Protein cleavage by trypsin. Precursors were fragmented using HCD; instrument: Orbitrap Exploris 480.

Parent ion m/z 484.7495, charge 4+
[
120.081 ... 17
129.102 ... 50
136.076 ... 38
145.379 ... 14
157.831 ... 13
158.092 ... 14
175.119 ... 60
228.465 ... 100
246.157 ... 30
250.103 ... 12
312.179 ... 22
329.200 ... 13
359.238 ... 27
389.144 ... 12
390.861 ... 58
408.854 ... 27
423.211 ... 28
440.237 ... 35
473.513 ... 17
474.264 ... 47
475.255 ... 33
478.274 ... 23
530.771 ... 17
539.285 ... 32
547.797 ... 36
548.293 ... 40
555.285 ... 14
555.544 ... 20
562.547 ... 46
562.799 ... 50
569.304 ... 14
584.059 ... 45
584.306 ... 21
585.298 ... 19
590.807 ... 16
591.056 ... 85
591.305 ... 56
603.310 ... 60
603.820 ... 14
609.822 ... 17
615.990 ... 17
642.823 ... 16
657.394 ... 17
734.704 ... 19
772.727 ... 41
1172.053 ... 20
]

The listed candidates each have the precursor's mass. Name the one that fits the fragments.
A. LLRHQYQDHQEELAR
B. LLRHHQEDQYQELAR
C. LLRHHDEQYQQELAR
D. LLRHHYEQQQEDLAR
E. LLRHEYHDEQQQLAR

Choice D (LLRHHYEQQQEDLAR). Matching b and y ions: 3 for A, 5 for B, 5 for C, 9 for D and 4 for E.

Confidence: firm
What each peak is: 175.119 y1, 246.157 y2, 359.238 y3, 474.264 y4, 603.310 y5, 657.394 b5, 329.200 b5²⁺, 475.255 b7²⁺, 539.285 b8²⁺, 158.092 y1-NH3, 585.298 y5-H2O, 530.771 b8-NH3²⁺, 136.076 Imm-Y